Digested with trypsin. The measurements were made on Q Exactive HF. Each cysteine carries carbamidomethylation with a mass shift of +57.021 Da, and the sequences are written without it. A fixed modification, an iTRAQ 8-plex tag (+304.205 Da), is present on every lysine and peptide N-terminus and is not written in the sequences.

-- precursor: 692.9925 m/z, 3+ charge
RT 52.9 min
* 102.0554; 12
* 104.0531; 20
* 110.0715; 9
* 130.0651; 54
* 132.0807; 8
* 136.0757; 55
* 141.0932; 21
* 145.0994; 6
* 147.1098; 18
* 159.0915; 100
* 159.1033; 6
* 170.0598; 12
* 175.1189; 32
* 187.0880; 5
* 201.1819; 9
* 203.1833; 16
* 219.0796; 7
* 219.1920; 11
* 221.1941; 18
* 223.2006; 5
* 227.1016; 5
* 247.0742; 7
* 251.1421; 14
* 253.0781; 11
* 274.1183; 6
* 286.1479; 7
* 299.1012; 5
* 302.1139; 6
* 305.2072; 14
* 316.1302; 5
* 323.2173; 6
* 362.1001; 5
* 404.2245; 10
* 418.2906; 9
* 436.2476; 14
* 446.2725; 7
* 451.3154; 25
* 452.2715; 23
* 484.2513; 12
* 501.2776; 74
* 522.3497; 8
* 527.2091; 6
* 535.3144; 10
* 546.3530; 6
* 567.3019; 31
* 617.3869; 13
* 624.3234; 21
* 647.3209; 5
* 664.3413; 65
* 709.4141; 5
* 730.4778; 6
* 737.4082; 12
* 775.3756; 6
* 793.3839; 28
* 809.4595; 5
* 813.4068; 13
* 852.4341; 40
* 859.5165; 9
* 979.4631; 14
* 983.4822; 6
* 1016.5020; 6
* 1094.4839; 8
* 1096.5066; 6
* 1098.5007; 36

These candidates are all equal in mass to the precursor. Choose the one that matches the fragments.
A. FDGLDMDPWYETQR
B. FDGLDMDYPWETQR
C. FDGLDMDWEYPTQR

C
Count the b and y ions that match: 10 for A, 10 for B and 14 for C.

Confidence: very strong
Annotated peaks: 175.1189 (y1), 404.2245 (y3), 501.2776 (y4), 251.1421 (y4 2+), 664.3413 (y5), 793.3839 (y6), 979.4631 (y7), 1094.4839 (y8), 567.3019 (b2), 624.3234 (b3), 737.4082 (b4), 852.4341 (b5), 983.4822 (b6), 1098.5007 (b7), 286.1479 (y2-NH3), 484.2513 (y4-NH3), 647.3209 (y5-NH3), 775.3756 (y6-H2O), 709.4141 (a4), 219.0796 (int. DM-CO), 247.0742 (int. DM), 274.1183 (int. DW-CO), 302.1139 (int. DW), 316.1302 (int. WE), 362.1001 (int. DMD), 102.0554 (imm(E)), 104.0531 (imm(M)), 136.0757 (imm(Y)), 159.0915 (imm(W))